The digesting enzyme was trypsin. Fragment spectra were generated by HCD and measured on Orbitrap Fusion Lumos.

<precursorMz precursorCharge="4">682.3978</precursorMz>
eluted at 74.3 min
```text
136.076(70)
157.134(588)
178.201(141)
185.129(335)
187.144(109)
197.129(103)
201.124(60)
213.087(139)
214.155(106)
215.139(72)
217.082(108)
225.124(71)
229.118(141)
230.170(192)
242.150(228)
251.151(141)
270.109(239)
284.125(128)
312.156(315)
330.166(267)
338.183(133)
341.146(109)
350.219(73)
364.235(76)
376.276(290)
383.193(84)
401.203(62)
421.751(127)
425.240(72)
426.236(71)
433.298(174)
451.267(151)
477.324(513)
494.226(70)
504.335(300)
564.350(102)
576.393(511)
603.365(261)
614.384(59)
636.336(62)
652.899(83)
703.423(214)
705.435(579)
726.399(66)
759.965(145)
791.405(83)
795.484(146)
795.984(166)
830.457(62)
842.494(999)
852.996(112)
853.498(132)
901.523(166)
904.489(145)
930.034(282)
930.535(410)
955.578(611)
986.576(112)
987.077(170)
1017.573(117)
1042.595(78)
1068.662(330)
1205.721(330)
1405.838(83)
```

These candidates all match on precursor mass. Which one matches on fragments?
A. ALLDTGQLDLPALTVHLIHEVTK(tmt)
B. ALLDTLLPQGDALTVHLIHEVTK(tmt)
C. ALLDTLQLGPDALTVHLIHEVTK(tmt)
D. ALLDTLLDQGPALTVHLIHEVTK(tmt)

Answer: C, ALLDTLQLGPDALTVHLIHEVTK(tmt). Matched ions (b and y): 16 for A, 17 for B, 20 for C and 16 for D.

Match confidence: 99%
Fragment ions:
157.134: a2
185.129: b2
187.144: internal TL-CO
197.129: internal TL-H2O
201.124: internal TV
213.087: internal PD
214.155: internal LQ-CO
215.139: internal TL
217.082: internal DT
229.118: internal LD
230.170: whole tag
242.150: internal LQ
251.151: internal HL
270.109: internal GPD
284.125: internal PDA
312.156: internal LDT-H2O
330.166: internal LDT
338.183: internal TVH
341.146: internal GPDA
350.219: internal VHL
364.235: internal HLI
376.276: y1
383.193: internal LGPD
401.203: internal DALT
421.751: y5 2+
451.267: internal LTVH
477.324: y2
576.393: y3
603.365: y8 2+
652.899: y9 2+
703.423: y10 2+
705.435: y4
759.965: y11 2+
795.484: y12 2+
795.984: y12 2+ iso1
842.494: y5
852.996: y13 2+
853.498: y13 2+ iso1
901.523: y14 2+
930.034: y15 2+
930.535: y15 2+ iso1
955.578: y6
986.576: y16 2+
987.077: y16 2+ iso1
1068.662: y7
1205.721: y8
1405.838: y10